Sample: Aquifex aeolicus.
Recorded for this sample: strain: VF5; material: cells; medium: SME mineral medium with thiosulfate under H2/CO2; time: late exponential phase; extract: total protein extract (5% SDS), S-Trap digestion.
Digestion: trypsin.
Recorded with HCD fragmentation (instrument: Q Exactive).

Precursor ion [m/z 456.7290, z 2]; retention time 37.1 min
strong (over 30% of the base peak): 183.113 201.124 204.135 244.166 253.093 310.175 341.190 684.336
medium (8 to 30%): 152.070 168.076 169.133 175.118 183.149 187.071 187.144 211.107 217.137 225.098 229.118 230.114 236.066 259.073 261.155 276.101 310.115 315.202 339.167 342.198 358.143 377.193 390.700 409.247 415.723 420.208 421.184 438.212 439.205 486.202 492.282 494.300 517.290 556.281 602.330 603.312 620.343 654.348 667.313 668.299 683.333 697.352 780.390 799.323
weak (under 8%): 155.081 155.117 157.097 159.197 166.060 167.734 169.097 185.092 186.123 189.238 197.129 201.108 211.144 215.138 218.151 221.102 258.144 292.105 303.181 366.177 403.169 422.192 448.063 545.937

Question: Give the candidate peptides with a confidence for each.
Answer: EVQM[Oxidation]VYK
Assignment confidence: near certain, 99%

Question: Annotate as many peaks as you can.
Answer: 310.175 [y2] | 409.247 [y3] | 556.281 [y4] | 684.336 [y5] | 229.118 [b2] | 492.282 [y4-CH4SO] | 620.343 [y5-CH4SO] | 667.313 [y5-NH3] | 211.107 [b2-H2O] | 339.167 [b3-H2O] | 486.202 [b4-H2O] | 201.124 [a2]

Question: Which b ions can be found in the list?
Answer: b2.

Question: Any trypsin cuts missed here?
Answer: There are none.

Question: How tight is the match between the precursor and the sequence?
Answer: The deviation from the calculated m/z of 456.7284 is +1.3 ppm.